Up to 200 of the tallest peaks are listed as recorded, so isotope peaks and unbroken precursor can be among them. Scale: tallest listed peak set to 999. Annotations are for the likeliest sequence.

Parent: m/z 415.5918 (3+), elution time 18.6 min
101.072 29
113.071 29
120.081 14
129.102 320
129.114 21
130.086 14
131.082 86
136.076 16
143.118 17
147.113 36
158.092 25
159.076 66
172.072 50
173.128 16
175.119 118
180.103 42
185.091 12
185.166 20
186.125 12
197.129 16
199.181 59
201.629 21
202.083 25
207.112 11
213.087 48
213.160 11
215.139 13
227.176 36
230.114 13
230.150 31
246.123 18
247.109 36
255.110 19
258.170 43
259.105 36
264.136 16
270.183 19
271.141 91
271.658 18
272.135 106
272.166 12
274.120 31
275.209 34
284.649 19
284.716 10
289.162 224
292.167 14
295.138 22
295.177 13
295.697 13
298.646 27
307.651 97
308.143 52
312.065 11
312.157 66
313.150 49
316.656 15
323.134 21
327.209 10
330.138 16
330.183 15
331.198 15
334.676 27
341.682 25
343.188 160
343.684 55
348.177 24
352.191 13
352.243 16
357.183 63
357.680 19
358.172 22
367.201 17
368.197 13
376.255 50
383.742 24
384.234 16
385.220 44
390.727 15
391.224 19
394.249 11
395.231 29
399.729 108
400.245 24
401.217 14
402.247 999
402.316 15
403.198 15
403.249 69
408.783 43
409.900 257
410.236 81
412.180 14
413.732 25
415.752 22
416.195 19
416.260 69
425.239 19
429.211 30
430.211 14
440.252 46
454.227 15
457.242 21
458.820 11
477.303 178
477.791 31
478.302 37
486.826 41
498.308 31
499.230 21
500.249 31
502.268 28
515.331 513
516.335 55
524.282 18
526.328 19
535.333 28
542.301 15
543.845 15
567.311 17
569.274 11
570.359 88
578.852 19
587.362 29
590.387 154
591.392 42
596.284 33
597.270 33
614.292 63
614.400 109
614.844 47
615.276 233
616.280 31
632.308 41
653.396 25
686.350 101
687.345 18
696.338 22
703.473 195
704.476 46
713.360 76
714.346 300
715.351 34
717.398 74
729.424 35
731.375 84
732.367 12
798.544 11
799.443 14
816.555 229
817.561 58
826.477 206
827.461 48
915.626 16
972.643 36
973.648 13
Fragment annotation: 129.10 y1-H2O | 130.09 y1-NH3 | 131.08 a2 | 147.11 y1 | 159.08 b2 | 230.15 y4-H2O 2+ | 255.11 b3-H2O | 275.21 y2 | 295.70 y5 2+ | 330.14 b4 | 352.24 y6 2+ | 376.26 y3 | 401.22 a5 | 408.78 y7 2+ | 412.18 b5-NH3 | 429.21 b5 | 430.21 b5 iso1 | 477.30 y4 | 478.30 y4 iso1 | 486.83 y9 2+ | 524.28 b6-H2O | 535.33 y10-NH3 2+ | 543.85 y10 2+ | 578.85 y11-NH3 2+ | 587.36 y11 2+ | 590.39 y5 | 591.39 y5 iso1 | 703.47 y6 | 704.48 y6 iso1 | 798.54 y7-H2O | 816.56 y7 | 817.56 y7 iso1 | 915.63 y8 | 972.64 y9 | 973.65 y9 iso1
Assignment: ASNGVILITTKK, probability 0.99
Calculated monoisotopic mass: 1243.7500 Da
Precursor error: +2.9 ppm
Matched intensity: 23%
Backbone bonds with an ion: 11 of 11
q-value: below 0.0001
Protein: TonB-dependent receptor plug (Celly_2491, F0RI27)
Location: 224-235
Organism: Cellulophaga lytica
Neutral mass: 1243.754 Da
Order not shown by the fragments: none
Probably co-isolated: QYKPDVIINR, charge 3, m/z 415.90; its peaks: 175.12 y1 | 289.16 y2 | 402.25 y3 | 515.33 y4 | 614.40 y5 | 632.31 b5 | 729.42 y6 | 731.38 b6 | 826.48 y7

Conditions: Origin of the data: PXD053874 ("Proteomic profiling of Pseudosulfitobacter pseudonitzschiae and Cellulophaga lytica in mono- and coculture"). The study's record names Cellulophaga lytica and Pseudosulfitobacter pseudonitzschiae. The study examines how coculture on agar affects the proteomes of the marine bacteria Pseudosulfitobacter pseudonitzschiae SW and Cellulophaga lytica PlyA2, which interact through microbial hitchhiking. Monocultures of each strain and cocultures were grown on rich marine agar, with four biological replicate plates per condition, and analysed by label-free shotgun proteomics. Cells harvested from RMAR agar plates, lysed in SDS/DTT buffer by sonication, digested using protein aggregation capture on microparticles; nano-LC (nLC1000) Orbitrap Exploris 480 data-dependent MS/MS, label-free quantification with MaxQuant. Conditions of this sample: material: cells from agar colonies; medium: RMAR agar (1.2% agar). Enzymatic digestion was performed using trypsin. Spectra were recorded on Orbitrap Exploris 480 using HCD fragmentation.